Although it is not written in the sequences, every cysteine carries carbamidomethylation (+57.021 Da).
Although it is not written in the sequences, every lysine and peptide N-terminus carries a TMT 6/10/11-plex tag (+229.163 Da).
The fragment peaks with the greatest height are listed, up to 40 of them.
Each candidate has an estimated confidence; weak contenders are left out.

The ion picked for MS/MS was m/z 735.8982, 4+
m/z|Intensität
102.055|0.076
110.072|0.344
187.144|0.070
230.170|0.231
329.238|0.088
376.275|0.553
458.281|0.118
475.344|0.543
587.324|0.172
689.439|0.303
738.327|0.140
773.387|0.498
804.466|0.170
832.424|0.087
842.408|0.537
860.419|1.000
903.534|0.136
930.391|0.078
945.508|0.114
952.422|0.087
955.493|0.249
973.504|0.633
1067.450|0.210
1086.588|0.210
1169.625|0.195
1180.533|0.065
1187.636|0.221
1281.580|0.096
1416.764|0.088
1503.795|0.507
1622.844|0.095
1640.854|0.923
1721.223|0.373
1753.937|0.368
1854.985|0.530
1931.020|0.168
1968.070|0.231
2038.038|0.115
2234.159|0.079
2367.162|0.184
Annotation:
y1+ +K 376.275
y2+ +V 475.344
y4+ +DV 689.439
y5+ +D 804.466
y6+ +V 903.534
y10+ 1416.764
y11+ +S 1503.795
y12+ +H 1640.854
y13+ +I 1753.937
y14+ +T 1854.985
y15+ +L 1968.070
b1+ +V 329.238
b2+ +E 458.281
b3+ +E 587.324
b5+ +GE 773.387
b6+ +S 860.419
b7+ +L 973.504
b8+ +L 1086.588
b9+ +T 1187.636
b16+ 2038.038
b19+ +VDD 2367.162
y12-H2O+ 1622.844
b6-H2O+ 842.408
b7-H2O+ 955.493
b9-H2O+ 1169.625
a6+ 832.424
a7+ 945.508
immonium E 102.055
immonium H 110.072
whole tag 230.170
Peptide: VEEGESLLTIHSNRQDVDDVVK
Confidence: 0.99
Formula: C120[13C]8H212N32[15N]2O44
Calculated mass: 2939.5606 Da
Bond coverage: 17 of 21
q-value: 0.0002
Species: Staphylococcus aureus
Observed mass: 2939.564 Da

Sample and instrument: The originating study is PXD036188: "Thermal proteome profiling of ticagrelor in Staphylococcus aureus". The sample analysed here came from Staphylococcus aureus. Sample details: tmt mix: ticagrelor doses and temperatures (2D thermal proteome profiling). The digest was prepared with trypsin. Instrument | Q Exactive.